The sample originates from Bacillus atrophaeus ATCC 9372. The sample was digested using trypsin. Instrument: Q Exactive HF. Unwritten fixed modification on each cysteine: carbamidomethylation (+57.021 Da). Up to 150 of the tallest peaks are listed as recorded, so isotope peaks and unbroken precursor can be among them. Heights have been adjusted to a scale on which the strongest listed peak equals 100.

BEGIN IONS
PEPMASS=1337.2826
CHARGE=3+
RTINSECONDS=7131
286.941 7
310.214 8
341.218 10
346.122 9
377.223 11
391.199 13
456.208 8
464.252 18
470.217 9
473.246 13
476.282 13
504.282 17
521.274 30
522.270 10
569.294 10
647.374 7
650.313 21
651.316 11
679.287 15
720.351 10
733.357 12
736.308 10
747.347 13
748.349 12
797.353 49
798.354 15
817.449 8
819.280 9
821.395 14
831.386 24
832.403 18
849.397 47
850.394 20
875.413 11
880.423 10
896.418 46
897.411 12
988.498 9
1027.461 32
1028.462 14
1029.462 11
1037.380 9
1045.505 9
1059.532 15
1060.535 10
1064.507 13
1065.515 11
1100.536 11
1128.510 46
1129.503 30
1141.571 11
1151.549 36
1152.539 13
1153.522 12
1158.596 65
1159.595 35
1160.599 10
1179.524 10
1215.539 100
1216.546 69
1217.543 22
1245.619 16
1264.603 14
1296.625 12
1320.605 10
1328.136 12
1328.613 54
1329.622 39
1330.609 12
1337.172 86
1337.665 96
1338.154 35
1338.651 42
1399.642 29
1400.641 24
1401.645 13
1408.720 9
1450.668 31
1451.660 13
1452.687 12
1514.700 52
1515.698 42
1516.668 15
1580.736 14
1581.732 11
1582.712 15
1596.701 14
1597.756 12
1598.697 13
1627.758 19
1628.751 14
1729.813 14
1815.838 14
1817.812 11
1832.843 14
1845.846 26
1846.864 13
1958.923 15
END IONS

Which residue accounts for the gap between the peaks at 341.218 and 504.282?
Gap 163.064: tyrosine (Y), residue mass 163.063.

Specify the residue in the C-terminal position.
Residue: lysine (K).

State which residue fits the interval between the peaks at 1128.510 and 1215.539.
The observed gap, 87.029, agrees with the residue mass of serine (S), 87.032.

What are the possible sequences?
GILGYSEEPLVSGDYNGNQNSSTIDALSTMVM(+15.99)EGSMVK
Posterior probability: 0.99

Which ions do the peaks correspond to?
* 310.214 = PLV internal
* 341.218 = b4
* 346.122 = SEE internal
* 377.223 = y3
* 464.252 = y4
* 476.282 = a5
* 504.282 = b5
* 521.274 = y5
* 569.294 = PLVSGD internal
* 650.313 = y6
* 651.316 = y6 isotope
* 720.351 = b7
* 733.357 = y7-CH4SO
* 797.353 = y7
* 798.354 = y7 isotope
* 821.395 = a8
* 831.386 = b8-H2O
* 849.397 = b8
* 850.394 = b8 isotope
* 896.418 = y8
* 1027.461 = y9
* 1028.462 = y9 isotope
* 1029.462 = y9 2nd isotope
* 1059.532 = b10
* 1060.535 = b10 isotope
* 1064.507 = y10-CH4SO
* 1065.515 = y10-CH4SO isotope
* 1128.510 = y10
* 1158.596 = b11
* 1159.595 = b11 isotope
* 1160.599 = b11 2nd isotope
* 1215.539 = y11
* 1216.546 = y11 isotope
* 1217.543 = y11 2nd isotope
* 1245.619 = b12
* 1328.613 = y12
* 1329.622 = y12 isotope
* 1399.642 = y13
* 1400.641 = y13 isotope
* 1401.645 = y13 2nd isotope
* 1514.700 = y14
* 1515.698 = y14 isotope
* 1580.736 = b15
* 1581.732 = b15 isotope
* 1627.758 = y15
* 1628.751 = y15 isotope
* 1815.838 = y17

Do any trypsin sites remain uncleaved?
No missed cleavages.